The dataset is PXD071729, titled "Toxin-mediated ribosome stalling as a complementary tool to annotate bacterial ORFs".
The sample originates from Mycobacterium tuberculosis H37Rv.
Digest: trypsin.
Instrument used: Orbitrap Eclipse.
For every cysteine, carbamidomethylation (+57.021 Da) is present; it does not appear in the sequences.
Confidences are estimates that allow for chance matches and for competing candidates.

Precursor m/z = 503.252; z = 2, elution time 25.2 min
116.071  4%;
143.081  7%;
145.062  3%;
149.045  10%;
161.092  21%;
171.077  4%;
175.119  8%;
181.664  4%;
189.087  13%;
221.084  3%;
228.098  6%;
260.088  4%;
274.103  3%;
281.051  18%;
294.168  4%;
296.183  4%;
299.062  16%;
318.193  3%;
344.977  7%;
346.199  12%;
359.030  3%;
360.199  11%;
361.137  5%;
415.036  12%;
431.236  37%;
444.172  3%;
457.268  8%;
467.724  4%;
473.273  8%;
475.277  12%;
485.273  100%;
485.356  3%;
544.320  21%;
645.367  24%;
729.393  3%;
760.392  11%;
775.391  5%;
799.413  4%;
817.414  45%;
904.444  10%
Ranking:
* TSGDTIAANR: 99%
PTMs: none | Explained intensity: 50% | Bond coverage: 8 of 9
Explained peaks: 175.12 = y1, 360.20 = y3, 431.24 = y4, 544.32 = y5, 645.37 = y6, 760.39 = y7, 817.41 = y8, 904.44 = y9, 189.09 = b2, 361.14 = b4, 799.41 = y8-H2O, 171.08 = b2-H2O, 228.10 = b3-H2O, 444.17 = b5-H2O, 161.09 = a2, 143.08 = int. AA, 145.06 = int. SG, 260.09 = int. SGD, 274.10 = int. GDT